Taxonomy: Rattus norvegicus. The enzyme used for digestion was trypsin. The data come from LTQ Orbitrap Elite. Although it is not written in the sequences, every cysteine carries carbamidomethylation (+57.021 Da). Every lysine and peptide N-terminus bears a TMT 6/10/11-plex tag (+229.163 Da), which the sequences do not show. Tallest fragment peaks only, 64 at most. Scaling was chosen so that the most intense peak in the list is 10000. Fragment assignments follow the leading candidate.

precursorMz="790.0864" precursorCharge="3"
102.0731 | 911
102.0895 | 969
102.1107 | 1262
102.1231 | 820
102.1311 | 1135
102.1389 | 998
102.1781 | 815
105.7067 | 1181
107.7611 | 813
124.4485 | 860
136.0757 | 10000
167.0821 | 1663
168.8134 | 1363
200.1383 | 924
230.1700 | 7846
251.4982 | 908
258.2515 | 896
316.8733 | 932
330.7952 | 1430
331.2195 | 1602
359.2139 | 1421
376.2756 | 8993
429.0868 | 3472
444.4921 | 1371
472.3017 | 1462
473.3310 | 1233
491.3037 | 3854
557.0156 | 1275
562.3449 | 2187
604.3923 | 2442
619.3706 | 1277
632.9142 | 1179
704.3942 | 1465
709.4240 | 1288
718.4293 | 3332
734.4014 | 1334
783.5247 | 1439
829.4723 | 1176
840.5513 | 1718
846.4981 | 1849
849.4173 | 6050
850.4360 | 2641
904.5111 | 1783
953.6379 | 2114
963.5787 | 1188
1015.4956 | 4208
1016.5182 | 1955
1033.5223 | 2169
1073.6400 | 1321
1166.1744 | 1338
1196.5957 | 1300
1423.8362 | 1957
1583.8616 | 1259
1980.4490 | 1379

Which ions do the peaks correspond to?
376.2756 y1+ +K, 491.3037 y2+ +D, 604.3923 y3+ +L, 718.4293 y4+ +N, 846.4981 y5+ +Q, 1073.6400 y7+ +NI, 359.2139 b1+ +E, 472.3017 b2+ +L, 619.3706 b3+ +F, 734.4014 b4+ +D, 849.4173 b5+ +D, 1033.5223 b7+ +PS, 1196.5957 b8+ +Y, 829.4723 y5-NH3+, 1015.4956 b7-H2O+, 331.2195 a1+, 136.0757 imm. Y, 230.1700 cleaved tag

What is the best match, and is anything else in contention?
ELFDDPSYVNIQNLDK
Confidence: near certain